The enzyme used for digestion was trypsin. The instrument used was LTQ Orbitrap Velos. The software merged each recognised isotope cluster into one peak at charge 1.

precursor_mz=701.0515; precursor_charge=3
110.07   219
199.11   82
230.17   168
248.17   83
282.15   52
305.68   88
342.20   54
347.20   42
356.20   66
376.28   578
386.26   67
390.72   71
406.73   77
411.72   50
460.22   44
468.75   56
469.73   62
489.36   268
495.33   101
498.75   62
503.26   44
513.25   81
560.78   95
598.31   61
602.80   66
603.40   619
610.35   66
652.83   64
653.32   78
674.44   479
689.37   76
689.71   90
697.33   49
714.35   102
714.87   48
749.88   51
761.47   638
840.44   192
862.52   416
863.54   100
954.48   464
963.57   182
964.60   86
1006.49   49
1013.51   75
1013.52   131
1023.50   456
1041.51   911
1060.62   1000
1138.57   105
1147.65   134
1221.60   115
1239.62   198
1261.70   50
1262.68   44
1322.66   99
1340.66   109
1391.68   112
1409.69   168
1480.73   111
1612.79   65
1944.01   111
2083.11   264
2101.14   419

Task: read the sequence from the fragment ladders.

The neutral mass of the precursor (m/z 701.0515, 3+) is 2100.133 Da.

y series, reading in from the C-terminus, initial value water plus a proton (19.018):
y1 376.28: +357.26 = K(+229.16)
y2 489.36: +113.08 = L/I
y3 603.40: +114.04 = N
y4 674.44: +71.04 = A
y5 761.47: +87.03 = S
y6 862.52: +101.05 = T
y7 963.57: +101.05 = T
y8 1060.62: +97.05 = P
y9 1147.65: +87.03 = S
y10 1261.70: +114.05 = N
From the final y ion to the full peptide (MH+): 839.44 = a gap of unknown composition

In the b series, reading runs from the N-terminus and begins at a proton (1.007):
b2 495.33: +494.32 = a mass that would fit H + K(+229.16)
b3 610.35: +115.02 = D
b5 840.44: +230.09 = a mass that would fit E + T, or M + V
b6 954.48: +114.04 = N
b7 1041.51: +87.03 = S
b8 1138.57: +97.06 = P
b9 1239.62: +101.05 = T
b10 1340.66: +101.04 = T
b ion 1612.79: +272.13 = a gap of unknown composition
Spacing between the final b ion and MH+ minus water: 470.34 = a mass that would fit K(+229.16) + L/I

The steps fix <gap 494.32>D<gap 230.09>NSPTTSANLK[TMT6plex], where a mass stands for residues that they leave open. Mass does not tell L from I, so L stands for either.

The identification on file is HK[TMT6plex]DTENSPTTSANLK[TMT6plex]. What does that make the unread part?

HK[TMT6plex] weighs 494.317, for the gap of 494.32.
TE weighs 230.090, for the gap of 230.09.
Peptide mass: 2100.122 Da (calculated).

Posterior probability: 90%
Labelled peaks:
y1	376.28
y2	489.36
y3	603.40
y4	674.44
y5	761.47
y6	862.52
y7	963.57
y8	1060.62
y9	1147.65
y10	1261.70
b2	495.33
b2^2+	248.17
b3	610.35
b3^2+	305.68
b4^2+	356.20
b5	840.44
b6	954.48
b7	1041.51
b8	1138.57
b9	1239.62
b10	1340.66
b11^2+	714.35
b12^2+	749.88
b13	1612.79
b4-H2O^2+	347.20
b5-H2O^2+	411.72
b6-H2O^2+	468.75
b7-H2O	1023.50
b8-H2O^2+	560.78
b9-H2O	1221.60
b10-H2O	1322.66
b11-H2O	1409.69
b12-H2O	1480.73
a7	1013.52
precursor	2101.14
internal-PT	199.11
imm(H)	110.07
cleaved tag	230.17